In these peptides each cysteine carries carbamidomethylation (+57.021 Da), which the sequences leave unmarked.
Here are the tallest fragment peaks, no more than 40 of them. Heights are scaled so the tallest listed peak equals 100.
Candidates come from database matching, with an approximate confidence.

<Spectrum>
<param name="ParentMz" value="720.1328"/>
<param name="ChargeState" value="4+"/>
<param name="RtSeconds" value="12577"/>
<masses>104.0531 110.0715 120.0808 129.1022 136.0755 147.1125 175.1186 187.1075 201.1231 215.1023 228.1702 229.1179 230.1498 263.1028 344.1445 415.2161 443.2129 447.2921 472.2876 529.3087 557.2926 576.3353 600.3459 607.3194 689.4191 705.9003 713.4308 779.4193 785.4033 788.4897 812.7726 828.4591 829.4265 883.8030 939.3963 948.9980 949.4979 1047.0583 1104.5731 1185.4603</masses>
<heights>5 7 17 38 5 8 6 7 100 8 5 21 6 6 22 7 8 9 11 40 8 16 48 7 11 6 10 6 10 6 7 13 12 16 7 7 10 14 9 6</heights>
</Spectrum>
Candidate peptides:
1) DIDVVKDPVEDELHKEVEVIEATKK [almost certain]
PTMs: none
Elemental formula: C126H209N31O45
From protein: Tektin-2 (TEKT2, Q9UIF3)
Location: 125-149
Species: Homo sapiens
Observed mass: 2876.502 Da
Stretches of unproven order: D1-I2, P8-V9, E10-L13, H14-E18, A22-K24
Ions assigned: imm(H) at 110.0715; y1-H2O at 129.1022; y1 at 147.1125; DV-CO internal at 187.1075; a2 at 201.1231; DV internal at 215.1023; VK internal at 228.1702; b2 at 229.1179; TK internal at 230.1498; b3 at 344.1445; a4 at 415.2161; b4 at 443.2129; y4 at 447.2921; y5 at 576.3353; y6 at 689.4191; y12++ at 705.9003; y20+++ at 779.4193; b7 at 785.4033; y7 at 788.4897; y23+++ at 883.8030; y16++ at 948.9980; y16++ isotope at 949.4979; y18++ at 1047.0583; y19++ at 1104.5731

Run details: The sample under study is from Homo sapiens. Sample conditions: material: ejaculated spermatozoa. The proteins were cleaved with trypsin. How were the ions fragmented? By HCD.